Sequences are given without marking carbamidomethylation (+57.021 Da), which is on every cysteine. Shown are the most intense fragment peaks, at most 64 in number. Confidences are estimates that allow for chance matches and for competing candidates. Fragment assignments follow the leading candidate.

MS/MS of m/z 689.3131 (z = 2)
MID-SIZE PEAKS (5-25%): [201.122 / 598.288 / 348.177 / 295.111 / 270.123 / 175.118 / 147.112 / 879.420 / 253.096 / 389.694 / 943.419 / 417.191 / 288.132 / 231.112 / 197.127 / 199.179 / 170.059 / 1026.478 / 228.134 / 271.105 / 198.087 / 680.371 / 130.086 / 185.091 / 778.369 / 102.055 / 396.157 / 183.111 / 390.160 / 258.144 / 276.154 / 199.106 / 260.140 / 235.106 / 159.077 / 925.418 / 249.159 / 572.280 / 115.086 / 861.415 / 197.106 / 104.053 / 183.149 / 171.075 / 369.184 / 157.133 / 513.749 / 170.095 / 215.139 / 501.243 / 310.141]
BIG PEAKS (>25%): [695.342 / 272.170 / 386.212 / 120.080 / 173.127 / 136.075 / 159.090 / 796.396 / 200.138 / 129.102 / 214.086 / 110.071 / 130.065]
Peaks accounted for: 175.118 [y1 +R] | 272.170 [y2 +P] | 386.212 [y4 +GG] | 501.243 [y5 +D] | 598.288 [y6 +P] | 695.342 [y7 +P] | 348.177 [y7 2+] | 796.396 [y8 +T] | 943.419 [y9 +M[Oxidation]] | 288.132 [b2 +WT] | 369.184 [y4-NH3] | 778.369 [y8-H2O] | 389.694 [y8-H2O 2+] | 925.418 [y9-H2O] | 270.123 [b2-H2O] | 417.191 [b3-H2O] | 260.140 [a2] | 199.106 [internal TP] | 295.111 [internal FM[Oxidation]] | 310.141 [internal PPD] | 396.157 [internal TFM[Oxidation]] | 104.053 [imm M] | 120.080 [imm F] | 159.090 [imm W]
Match: WTFM[Oxidation]TPPDGGPR (confidence 0.99)
Modifications: oxidation on M4
Calculated monoisotopic mass: 1376.6183 Da
Precursor error: -4.8 ppm
Share of listed intensity explained: 51%
Backbone bonds with an ion: 9 of 11
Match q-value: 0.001
Observed mass: 1376.612 Da
Residues the ladder does not order: W1-T2

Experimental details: Peptides were produced with trypsin as the protease. Fragmentation: HCD; instrument: Q Exactive.